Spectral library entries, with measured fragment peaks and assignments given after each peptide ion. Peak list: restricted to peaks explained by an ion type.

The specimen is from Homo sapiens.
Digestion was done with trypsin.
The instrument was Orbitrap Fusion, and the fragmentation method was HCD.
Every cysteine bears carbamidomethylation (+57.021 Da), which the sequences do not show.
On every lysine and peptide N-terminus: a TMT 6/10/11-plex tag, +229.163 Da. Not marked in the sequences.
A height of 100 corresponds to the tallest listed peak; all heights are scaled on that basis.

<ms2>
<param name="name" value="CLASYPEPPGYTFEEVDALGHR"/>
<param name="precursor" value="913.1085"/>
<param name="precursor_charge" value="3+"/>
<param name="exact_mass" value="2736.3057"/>
<mz_array>120.081 136.076 155.081 175.119 199.108 227.103 230.170 252.134 318.144 369.199 390.201 415.197 482.284 503.285 516.245 553.321 574.323 633.359 643.345 661.355 668.349 767.417 795.882 796.423 806.408 824.419 835.400 835.902 844.408 844.909 896.459 1022.519 1025.503 1050.513 1172.570 1273.618 1274.621 1436.677 1493.702 1494.706 1573.730 1590.756 1591.758 1687.811 1688.809</mz_array>
<intensity_array>3.5 20.3 5.3 11.3 6.0 15.5 9.7 9.7 5.5 7.9 11.6 7.3 5.2 12.9 5.4 31.2 26.8 4.2 18.0 52.6 12.5 13.5 11.0 13.9 26.8 73.3 5.9 9.3 73.9 100.0 18.2 18.0 19.1 82.7 19.3 20.5 20.6 5.6 10.1 12.1 3.5 22.7 33.7 8.4 14.4</intensity_array>
<assignment>"immonium F" "immonium Y" "internal-PG" "y1" "internal-PE-CO" "internal-PE" "cleaved tag" "internal-PPG" "internal-PGY" "y3" "b1" "internal-PPGY" "y4" "b2" "internal-PPGYT" "y5" "b3" "a4" "b4-H2O" "b4" "y6" "y7" "y14^2+" "a5" "b5-H2O" "b5" "y15-H2O^2+" "y15-NH3^2+" "y15^2+" "y15^2+ M+1" "y8" "a7" "y9" "b7" "y10" "y11" "y11 M+1" "y12" "y13" "y13 M+1" "y14-NH3" "y14" "y14 M+1" "y15" "y15 M+1"</assignment>
</ms2>
ID confidence: 99%